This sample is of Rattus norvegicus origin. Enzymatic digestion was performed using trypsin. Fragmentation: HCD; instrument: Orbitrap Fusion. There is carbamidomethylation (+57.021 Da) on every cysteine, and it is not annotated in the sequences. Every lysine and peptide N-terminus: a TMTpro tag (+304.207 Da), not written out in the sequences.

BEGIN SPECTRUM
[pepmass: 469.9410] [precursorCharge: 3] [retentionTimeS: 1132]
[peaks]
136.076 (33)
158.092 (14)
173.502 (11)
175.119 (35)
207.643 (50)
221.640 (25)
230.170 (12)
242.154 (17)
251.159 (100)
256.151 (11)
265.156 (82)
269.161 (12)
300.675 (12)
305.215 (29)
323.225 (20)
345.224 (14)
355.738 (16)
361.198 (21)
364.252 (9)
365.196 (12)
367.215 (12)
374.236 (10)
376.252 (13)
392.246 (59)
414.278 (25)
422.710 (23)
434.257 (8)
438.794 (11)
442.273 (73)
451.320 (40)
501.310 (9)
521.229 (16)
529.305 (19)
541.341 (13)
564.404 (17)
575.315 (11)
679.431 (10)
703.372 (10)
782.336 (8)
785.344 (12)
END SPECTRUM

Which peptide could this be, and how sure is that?
1. SHAEDLK, 98%

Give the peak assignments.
[(256.151, "b2-18^2"), (265.156, "b2^2"), (300.675, "b3^2"), (305.215, "cleaved tag"), (364.252, "a1"), (365.196, "b4^2"), (392.246, "b1"), (422.710, "b5^2"), (451.320, "y1"), (501.310, "a2"), (529.305, "b2"), (564.404, "y2"), (679.431, "y3")]

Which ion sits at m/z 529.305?
The signal at m/z 529.305 corresponds to b2, namely the first 2 residues (SH), charge 1+.

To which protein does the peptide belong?
Band 3 anion transport protein (Slc4a1, P23562), residues 176 to 182; it is shared, with other genes numbering 1.